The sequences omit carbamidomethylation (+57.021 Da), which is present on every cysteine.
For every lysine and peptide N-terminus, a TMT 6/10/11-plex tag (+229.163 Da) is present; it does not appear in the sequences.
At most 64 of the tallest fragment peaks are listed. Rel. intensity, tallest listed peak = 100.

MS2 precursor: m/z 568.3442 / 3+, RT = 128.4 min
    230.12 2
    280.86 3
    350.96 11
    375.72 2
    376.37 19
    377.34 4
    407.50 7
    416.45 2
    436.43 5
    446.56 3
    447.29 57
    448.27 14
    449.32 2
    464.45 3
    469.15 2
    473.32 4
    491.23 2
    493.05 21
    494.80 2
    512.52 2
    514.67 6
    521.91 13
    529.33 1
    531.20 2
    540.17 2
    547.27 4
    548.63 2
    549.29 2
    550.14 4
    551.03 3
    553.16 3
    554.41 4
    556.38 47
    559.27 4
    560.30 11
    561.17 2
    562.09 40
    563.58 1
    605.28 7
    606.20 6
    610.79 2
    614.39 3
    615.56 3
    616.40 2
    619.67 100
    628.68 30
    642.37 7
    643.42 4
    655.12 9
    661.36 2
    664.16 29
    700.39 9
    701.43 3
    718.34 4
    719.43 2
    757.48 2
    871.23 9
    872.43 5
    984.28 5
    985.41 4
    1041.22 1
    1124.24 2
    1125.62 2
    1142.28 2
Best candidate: DIEINGVFIPK
Certainty: 0.50
Alternatives: another sequence or form [0.50]
Precursor neutral mass: 1702.011 Da
Fragment ions: 376.37 y1+ | 473.32 y2+ | 700.39 b4+ | 350.96 b4++ | 871.23 b6+ | 664.16 b10++ | 614.39 y9-H2O++ | 377.34 y1+ isotope | 701.43 b4+ isotope

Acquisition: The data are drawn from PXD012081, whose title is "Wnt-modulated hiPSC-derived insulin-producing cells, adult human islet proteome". Sample species: Homo sapiens. The sample: run type: fraction series; material: hiPSC-derived pancreatic endocrine cells and adult pancreatic islets (mixed in TMT pool); extract: basic pH reversed-phase peptide fraction. Peptides were generated by digestion with trypsin. The mass spectrometer used was Orbitrap Fusion, with CID as the fragmentation method. Expect fragment mass errors of up to 0.5 m/z.